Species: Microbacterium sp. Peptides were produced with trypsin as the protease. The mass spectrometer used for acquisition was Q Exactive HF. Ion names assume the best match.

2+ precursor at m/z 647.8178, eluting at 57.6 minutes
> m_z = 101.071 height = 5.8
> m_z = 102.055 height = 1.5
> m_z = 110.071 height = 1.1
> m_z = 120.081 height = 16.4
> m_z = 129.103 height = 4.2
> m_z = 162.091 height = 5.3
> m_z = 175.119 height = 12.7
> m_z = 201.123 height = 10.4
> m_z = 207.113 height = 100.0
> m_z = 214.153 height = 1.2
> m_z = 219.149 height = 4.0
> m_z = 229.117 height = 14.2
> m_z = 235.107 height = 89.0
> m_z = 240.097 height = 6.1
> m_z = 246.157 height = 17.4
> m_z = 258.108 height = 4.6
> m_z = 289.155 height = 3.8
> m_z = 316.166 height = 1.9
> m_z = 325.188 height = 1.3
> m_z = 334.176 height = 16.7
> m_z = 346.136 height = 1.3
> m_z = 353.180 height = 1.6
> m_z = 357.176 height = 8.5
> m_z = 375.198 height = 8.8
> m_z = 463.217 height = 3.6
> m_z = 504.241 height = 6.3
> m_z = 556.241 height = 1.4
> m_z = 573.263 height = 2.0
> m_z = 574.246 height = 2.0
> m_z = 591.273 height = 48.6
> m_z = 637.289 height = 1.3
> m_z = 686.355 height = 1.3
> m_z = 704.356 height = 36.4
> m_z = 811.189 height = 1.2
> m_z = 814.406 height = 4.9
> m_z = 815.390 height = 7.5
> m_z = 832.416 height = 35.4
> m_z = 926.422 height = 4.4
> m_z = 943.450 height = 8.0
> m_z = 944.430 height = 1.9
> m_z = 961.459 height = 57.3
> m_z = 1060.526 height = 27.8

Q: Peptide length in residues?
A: Residue count: 11.

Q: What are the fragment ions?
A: y1 +R at 175.119, y2 +A at 246.157, y3 +E at 375.198, y4 +E at 504.241, y7 +QLS at 832.416, y8 +E at 961.459, y9 +V at 1060.526, b2 +SF at 235.107, b3 +V at 334.176, b4 +E at 463.217, b5 +Q at 591.273, b6 +L at 704.356, y7-H2O at 814.406, y7-NH3 at 815.390, y8-H2O at 943.450, y8-NH3 at 944.430, b3-H2O at 316.166, b5-H2O at 573.263, b5-NH3 at 574.246, b6-H2O at 686.355, a2 at 207.113, internal-LS at 201.123, internal-VE at 229.117, internal-EQ-H2O at 240.097, internal-EQ at 258.108, internal-VEQ at 357.176, imm Q at 101.071, imm E at 102.055, imm F at 120.081

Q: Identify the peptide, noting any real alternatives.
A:
  SFVEQLSEEAR 99%

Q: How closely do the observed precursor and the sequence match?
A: The calculated m/z comes out at 647.8173, for an error of +0.7 ppm.

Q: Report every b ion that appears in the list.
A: b2, b3, b4, b5 and b6.

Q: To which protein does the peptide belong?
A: Enoyl-CoA hydratase/isomerase family protein (PWF71_04075, A0AAJ6AQ29, Microbacterium maritypicum), residues 229 to 239; it is shared, with other genes numbering 1.

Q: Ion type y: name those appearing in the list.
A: y1, y2, y3, y4, y7, y8 and y9.